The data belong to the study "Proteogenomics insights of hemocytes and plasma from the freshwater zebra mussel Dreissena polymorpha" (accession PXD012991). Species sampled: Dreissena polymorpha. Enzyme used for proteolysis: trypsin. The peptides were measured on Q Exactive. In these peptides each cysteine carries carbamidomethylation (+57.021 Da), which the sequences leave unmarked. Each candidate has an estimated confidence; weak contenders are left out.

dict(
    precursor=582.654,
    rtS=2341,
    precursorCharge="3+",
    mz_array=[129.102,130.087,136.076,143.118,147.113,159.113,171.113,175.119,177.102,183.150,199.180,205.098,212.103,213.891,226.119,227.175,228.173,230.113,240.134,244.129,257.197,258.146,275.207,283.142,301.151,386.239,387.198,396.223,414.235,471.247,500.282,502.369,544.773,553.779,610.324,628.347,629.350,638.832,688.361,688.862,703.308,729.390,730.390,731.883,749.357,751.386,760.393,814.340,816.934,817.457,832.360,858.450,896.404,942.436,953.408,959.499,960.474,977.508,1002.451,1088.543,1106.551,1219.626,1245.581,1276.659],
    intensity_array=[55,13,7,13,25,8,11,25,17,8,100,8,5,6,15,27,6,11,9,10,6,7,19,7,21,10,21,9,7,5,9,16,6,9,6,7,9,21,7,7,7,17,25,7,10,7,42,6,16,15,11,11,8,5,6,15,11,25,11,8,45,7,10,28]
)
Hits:
* ILGSVGIECEADKVKK - 0.99
Modifications: only the fixed ones; Formula: C75H132N20O25S; Theoretical neutral mass: 1744.9393 Da; Explained intensity: 64%; Cleavages seen: 11 of 15; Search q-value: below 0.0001; Precursor neutral mass: 1744.940 Da; Stretches of unproven order: C9-D12, K13-V14
Peak annotations:
129.102 → y1-H2O
130.087 → y1-NH3
143.118 → internal LG-CO
147.113 → y1
171.113 → internal LG
199.180 → a2
227.175 → b2
240.134 → internal LGS-H2O
244.129 → internal DK
257.197 → y2-H2O
258.146 → internal LGS
275.207 → y2
301.151 → internal GSVG
414.235 → internal ADKV
502.369 → y4
544.773 → y9-H2O 2+
553.779 → y9 2+
610.324 → y10 2+
638.832 → y11 2+
688.361 → y12 2+
688.862 → y12 2+ M+1
731.883 → y13 2+
751.386 → y14-H2O 2+
760.393 → y14 2+
816.934 → y15 2+
959.499 → y8-H2O
960.474 → y8-NH3
977.508 → y8
1088.543 → y9-H2O
1106.551 → y9
1219.626 → y10
1276.659 → y11